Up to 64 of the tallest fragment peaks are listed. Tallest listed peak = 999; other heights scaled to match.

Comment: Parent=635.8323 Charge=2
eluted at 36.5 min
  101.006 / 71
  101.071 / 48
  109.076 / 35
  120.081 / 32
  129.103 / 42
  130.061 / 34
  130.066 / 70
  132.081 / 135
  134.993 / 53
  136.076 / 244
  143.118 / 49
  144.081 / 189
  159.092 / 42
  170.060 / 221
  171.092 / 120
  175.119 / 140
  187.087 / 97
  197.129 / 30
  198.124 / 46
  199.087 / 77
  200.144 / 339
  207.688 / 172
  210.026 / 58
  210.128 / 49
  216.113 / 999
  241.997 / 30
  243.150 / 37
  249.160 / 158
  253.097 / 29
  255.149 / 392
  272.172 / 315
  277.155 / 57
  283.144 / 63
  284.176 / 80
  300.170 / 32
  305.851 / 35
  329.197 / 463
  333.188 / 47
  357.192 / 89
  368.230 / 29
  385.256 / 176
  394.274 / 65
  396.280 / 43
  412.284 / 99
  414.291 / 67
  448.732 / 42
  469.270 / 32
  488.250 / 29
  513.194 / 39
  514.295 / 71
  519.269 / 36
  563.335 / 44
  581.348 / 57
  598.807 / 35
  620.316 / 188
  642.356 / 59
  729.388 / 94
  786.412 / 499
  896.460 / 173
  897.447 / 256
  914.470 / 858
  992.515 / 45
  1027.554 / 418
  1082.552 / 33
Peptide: not identified
Observed mass: 1269.650 Da

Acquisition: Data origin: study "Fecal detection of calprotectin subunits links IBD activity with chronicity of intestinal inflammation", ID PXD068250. organism=Homo sapiens. Protease: trypsin. Instrument: Orbitrap Eclipse, HCD.